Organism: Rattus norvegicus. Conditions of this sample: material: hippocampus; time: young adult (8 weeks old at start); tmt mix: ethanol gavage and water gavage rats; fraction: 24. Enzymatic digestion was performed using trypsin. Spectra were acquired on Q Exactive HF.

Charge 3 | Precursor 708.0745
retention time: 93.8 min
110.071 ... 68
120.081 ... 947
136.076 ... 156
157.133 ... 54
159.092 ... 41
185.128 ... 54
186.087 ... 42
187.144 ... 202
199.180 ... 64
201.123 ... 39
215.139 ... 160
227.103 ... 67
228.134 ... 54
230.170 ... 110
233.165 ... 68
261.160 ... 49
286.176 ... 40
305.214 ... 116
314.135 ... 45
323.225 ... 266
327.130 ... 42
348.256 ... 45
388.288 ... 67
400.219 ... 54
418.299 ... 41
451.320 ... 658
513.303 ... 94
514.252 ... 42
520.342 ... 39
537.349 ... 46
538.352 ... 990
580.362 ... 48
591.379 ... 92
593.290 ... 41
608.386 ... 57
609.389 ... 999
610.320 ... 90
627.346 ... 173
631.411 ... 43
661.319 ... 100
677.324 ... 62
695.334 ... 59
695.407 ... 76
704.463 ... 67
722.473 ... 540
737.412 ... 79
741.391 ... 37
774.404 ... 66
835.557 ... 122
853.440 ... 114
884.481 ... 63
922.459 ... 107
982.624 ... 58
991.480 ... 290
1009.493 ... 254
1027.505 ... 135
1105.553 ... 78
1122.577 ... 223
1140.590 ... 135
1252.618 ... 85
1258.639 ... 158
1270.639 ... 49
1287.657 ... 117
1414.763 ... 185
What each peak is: y1 at 451.320; y2 at 538.352; y3 at 609.389; y4 at 722.473; y5 at 835.557; y6 at 982.624; b2 at 215.139; b3 at 286.176; b4 at 400.219; b5 at 513.303; b6 at 627.346; b8 at 853.440; b10 at 1027.505; b11 at 1140.590; b12 at 1287.657; y2-18 at 520.342; y3-18 at 591.379; y4-18 at 704.463; b6-17 at 610.320; b9-18 at 922.459; b10-18 at 1009.493; b11-18 at 1122.577; b12-17 at 1270.639; a2 at 187.144; internal-LA-28 at 157.133; internal-LA at 185.128; internal-AN at 186.087; internal-SL at 201.123; internal-PE at 227.103; internal-NL at 228.134; internal-LF-28 at 233.165; internal-LF at 261.160; internal-PES at 314.135; internal-PESSL at 514.252; internal-PESSLF at 661.319; imm. F at 120.081; whole tag at 305.214
First choice: TLANLNPESSLFIIASK(tmtpro) (0.99)
Modified residues: a TMTpro tag on K17; Chemical formula: C90[13C]7H161N21[15N]2O29; Matched intensity: 75%; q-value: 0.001; Protein match: Glucose-6-phosphate isomerase (Gpi, Q6P6V0); Location: 195-211; Protein's organism: Rattus norvegicus; Residues the ladder does not order: T1-L2, P7-E8